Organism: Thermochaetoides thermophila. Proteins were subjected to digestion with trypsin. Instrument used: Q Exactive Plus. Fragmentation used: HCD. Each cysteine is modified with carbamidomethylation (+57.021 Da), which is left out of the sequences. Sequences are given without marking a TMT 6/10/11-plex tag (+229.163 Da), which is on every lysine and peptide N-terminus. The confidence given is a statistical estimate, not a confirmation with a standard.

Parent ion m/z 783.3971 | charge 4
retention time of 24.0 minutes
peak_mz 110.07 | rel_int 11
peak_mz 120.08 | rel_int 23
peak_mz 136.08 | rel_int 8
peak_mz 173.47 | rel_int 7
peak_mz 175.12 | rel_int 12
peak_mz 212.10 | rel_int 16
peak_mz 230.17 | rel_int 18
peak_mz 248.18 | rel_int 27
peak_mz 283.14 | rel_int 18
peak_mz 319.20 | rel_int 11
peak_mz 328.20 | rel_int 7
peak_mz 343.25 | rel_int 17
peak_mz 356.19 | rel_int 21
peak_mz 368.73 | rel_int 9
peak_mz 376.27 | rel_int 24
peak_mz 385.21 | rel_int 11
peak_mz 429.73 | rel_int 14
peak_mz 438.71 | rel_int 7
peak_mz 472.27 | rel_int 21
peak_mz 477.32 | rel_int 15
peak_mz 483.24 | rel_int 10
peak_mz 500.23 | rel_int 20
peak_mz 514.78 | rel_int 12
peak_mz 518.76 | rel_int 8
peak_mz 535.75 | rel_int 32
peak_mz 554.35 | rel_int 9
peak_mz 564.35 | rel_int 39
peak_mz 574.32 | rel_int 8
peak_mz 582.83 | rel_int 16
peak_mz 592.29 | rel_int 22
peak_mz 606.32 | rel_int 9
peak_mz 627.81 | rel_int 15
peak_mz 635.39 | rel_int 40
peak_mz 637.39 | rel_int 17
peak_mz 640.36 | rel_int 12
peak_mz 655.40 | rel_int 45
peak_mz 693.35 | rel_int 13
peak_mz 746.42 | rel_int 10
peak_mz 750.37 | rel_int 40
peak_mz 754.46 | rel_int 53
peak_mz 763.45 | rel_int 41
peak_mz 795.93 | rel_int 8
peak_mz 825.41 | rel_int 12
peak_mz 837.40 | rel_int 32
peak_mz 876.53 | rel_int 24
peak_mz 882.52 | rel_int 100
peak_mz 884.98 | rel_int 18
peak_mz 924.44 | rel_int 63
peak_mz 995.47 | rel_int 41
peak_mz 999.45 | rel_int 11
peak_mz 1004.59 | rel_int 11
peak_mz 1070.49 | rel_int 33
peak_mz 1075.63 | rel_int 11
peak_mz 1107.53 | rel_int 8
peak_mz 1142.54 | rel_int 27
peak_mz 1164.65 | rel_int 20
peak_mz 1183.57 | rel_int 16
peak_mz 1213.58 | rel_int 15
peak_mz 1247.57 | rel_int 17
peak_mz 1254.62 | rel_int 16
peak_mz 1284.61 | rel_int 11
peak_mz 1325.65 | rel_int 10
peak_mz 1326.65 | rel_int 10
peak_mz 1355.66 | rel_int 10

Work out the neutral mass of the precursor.
Neutral mass = 4 × (m/z − 1.00728) = 3129.559 Da.

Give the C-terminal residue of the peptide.
R, arginine.

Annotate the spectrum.
y1 +R	175.12
y6	606.32
y7 +S	693.35
y8 +G	750.37
y9 +S	837.40
y10 +S	924.44
y11 +A	995.47
y12 +F	1142.54
y13 +A	1213.58
y14 +A	1284.61
y15 +A	1355.66
b1 +L	343.25
b3 +PN	554.35
b4 +T	655.40
b5 +V	754.46
b6 +Q	882.52
b9 +PNA	1164.65
b4-H2O	637.39
internal PN	212.10
internal PNA	283.14
imm(F)	120.08
cleaved tag	230.17

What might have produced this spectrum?
#1 LPNTVQPNAPSPTASAAAAFASSGSSTATAR (confidence 0.90)

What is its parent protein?
C2H2-type domain-containing protein (CTHT_0063690, G0SEG7, Chaetomium thermophilum), residues 217 to 247.

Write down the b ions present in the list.
b1, b3, b4, b5, b6 and b9.

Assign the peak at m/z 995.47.
The peak at m/z 995.47 is y11: the last 11 residues (ASSGSSTATAR), charge 1+.